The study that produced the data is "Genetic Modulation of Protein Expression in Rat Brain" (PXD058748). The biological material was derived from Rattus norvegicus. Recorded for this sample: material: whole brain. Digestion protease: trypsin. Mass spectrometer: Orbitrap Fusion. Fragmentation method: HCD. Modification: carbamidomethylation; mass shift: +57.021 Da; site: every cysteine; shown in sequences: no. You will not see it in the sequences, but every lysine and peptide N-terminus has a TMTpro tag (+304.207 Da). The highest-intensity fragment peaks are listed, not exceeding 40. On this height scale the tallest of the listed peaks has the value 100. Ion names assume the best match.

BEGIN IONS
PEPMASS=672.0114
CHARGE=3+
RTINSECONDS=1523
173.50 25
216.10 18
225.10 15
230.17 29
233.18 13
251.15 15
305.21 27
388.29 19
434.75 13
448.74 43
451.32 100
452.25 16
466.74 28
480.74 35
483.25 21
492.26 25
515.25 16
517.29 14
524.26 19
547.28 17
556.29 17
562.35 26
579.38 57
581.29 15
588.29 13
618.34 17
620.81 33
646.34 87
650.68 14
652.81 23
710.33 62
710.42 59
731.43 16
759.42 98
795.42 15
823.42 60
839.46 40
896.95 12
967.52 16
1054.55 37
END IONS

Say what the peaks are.
451.32 y1 +K, 579.38 y2 +Q, 710.42 y3 +M, 839.46 y4 +E, 967.52 y5 +Q, 1054.55 y6 +S, 452.25 b1 +M[Oxidation], 581.29 b2 +E, 710.33 b3 +E, 823.42 b4 +L, 480.74 b5^2 +H, 524.26 b6^2 +S, 588.29 b7^2 +Q, 652.81 b8^2 +E, 562.35 y2-NH3, 517.29 b2-CH4SO, 646.34 b3-CH4SO, 759.42 b4-CH4SO, 515.25 b6-H2O^2, 795.42 a4, 650.68 p-CH4SO^3, 216.10 internal-SQ, 225.10 internal-HS, 251.15 internal-LH, 305.21 intact tag

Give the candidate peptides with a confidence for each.
M[Oxidation]EELHSQEMQK
Probability: 99%